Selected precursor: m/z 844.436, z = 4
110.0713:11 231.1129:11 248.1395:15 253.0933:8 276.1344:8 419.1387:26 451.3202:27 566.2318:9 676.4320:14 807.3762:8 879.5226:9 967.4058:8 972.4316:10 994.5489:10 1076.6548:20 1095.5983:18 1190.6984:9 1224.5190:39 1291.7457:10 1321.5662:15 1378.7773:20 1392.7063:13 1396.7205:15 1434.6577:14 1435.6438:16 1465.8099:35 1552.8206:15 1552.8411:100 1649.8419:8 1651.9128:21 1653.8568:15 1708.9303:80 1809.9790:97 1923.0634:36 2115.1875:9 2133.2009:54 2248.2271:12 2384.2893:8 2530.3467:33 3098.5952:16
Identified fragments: 110.0713 -> H immonium, 248.1395 -> a2, 253.0933 -> internal HD, 276.1344 -> b2, 419.1387 -> b3-NH3, 451.3202 -> y1, 676.4320 -> y3, 972.4316 -> b8-H2O, 1076.6548 -> y6, 1190.6984 -> y7, 1224.5190 -> b10-H2O, 1291.7457 -> y8, 1321.5662 -> b11-H2O, 1378.7773 -> y9, 1434.6577 -> b12-H2O, 1435.6438 -> b12-NH3, 1465.8099 -> y10, 1552.8411 -> y11, 1651.9128 -> y12, 1708.9303 -> y13, 1809.9790 -> y14, 1923.0634 -> y15, 2115.1875 -> y17-H2O, 2133.2009 -> y17, 2248.2271 -> y18
Candidate sequences: {"QFC[Carbamidomethyl]LQNAQHDPLLTGVSSSTNPFRPQK[TMTpro]": "confident, 99%"}
PTMs: carbamidomethylation on C3 and a TMTpro tag on K27; Intensity explained: 78%; Bonds covered: 15 of 26; Taxon: Rattus norvegicus; Neutral mass: 3373.715 Da; Residues the ladder does not order: Q1-F2, C3-H9, P11-L12, P22-R24, P25-Q26

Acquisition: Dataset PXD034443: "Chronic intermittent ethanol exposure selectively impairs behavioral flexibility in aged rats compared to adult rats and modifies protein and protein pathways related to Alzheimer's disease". Sample source (organism): Rattus norvegicus. Sample conditions: material: hippocampus; time: young adult (8 weeks old at start); tmt mix: ethanol gavage and water gavage rats; fraction: 5. Protein digestion was performed with trypsin. MS instrument: Q Exactive HF.